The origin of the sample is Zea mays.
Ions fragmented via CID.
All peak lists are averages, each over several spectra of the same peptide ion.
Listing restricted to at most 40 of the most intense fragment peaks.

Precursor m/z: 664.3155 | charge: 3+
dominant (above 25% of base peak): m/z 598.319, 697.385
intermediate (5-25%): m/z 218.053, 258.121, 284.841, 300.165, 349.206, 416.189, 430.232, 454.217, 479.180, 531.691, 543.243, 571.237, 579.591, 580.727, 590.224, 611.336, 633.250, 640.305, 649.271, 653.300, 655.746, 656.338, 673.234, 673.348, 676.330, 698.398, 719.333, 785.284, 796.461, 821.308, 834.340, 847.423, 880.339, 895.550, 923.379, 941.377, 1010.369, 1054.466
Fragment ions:
430.232 → y4
598.319 → y6
697.385 → y7
349.206 → y7^2+
796.461 → y8
895.550 → y9
218.053 → b2
821.308 → b9
698.398 → y7 isotope
Possible sequences:
1) GC[+57.0215]ATASGESMGSVVVPASPAR (90%)
Modifications: carbamidomethylation on C2; Chemical formula: C80H135N25O30S2; Explained intensity: 40%; Stretches of unproven order: G1-C2, A3-S9, M10-S12, P16-A17, S18-R21